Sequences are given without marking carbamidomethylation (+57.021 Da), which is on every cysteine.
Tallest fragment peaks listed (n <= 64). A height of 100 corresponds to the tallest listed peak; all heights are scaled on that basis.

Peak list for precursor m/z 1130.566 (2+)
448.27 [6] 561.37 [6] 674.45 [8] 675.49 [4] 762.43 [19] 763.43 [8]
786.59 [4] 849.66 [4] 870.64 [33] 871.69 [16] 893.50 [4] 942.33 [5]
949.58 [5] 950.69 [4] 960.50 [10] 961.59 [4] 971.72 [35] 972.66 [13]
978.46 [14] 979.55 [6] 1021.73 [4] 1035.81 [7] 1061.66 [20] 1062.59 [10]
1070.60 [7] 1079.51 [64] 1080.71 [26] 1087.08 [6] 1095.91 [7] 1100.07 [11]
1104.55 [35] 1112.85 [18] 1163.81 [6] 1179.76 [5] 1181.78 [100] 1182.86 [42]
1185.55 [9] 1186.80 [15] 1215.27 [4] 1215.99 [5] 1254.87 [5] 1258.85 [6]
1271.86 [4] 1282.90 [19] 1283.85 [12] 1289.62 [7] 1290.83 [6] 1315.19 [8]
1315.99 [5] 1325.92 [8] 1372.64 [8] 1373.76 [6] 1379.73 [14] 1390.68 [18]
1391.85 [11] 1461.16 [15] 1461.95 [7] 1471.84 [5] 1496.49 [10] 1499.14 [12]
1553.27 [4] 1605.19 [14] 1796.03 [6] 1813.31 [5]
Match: [Delta:H(2)C(2)]-LGYDTGESETPITPVIIGDEK
Chance of being right: 85%
Competing matches: none close
Monoisotopic mass: 2259.1158 Da; Intensity explained: 59%; Bonds covered: 9 of 20; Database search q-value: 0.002; Source protein: Putative pyridoxal phosphate-dependent acyltransferase (SAV0550, P60121); Position in protein: 314-334; Species: Staphylococcus aureus; Residues whose order the peaks leave open: L1-D4, T5-E7, S8-E9, P11-I12, P14-V15, G18-K21
Labelled peaks:
| m/z | ion |
|---|---|
| 448.27 | y4+ |
| 561.37 | y5+ |
| 674.45 | y6+ |
| 675.49 | y6+ M+1 |
| 762.43 | b7+ |
| 763.43 | b7+ M+1 |
| 870.64 | y8+ |
| 871.69 | y8+ M+1 |
| 893.50 | y17++ |
| 960.50 | b9-H2O+ |
| 961.59 | b9-H2O+ M+1 |
| 971.72 | y9+ |
| 972.66 | y9+ M+1 |
| 978.46 | b9+ |
| 979.55 | b9+ M+1 |
| 1079.51 | b10+ |
| 1163.81 | y11-H2O+ |
| 1181.78 | y11+ |
| 1182.86 | y11+ M+1 |
| 1282.90 | y12+ |
| 1283.85 | y12+ M+1 |
| 1289.62 | b12+ |
| 1372.64 | b13-H2O+ |
| 1373.76 | b13-H2O+ M+1 |
| 1390.68 | b13+ |
| 1391.85 | b13+ M+1 |
| 1796.03 | b17-NH3+ |

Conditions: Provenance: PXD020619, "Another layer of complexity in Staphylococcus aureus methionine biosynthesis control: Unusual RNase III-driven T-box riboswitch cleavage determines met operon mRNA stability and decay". The sample was taken from Staphylococcus aureus subsp. aureus str. Newman. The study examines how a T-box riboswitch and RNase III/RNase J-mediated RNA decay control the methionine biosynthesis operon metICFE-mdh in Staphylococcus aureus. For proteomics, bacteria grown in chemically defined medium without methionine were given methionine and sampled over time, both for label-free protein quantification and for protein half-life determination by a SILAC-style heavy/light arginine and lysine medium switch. Recorded for this sample: strain: Newman; material: cells; medium: chemically defined medium without methionine; treatment: methionine addition after methionine deprivation; dose: 10 mM methionine; time: 240 min after methionine addition; method: Orbitrap Elite, label-free. Proteins were digested with trypsin. The fragmentation method was CID. Fragments were measured at unit resolution, so match them within 0.5 m/z.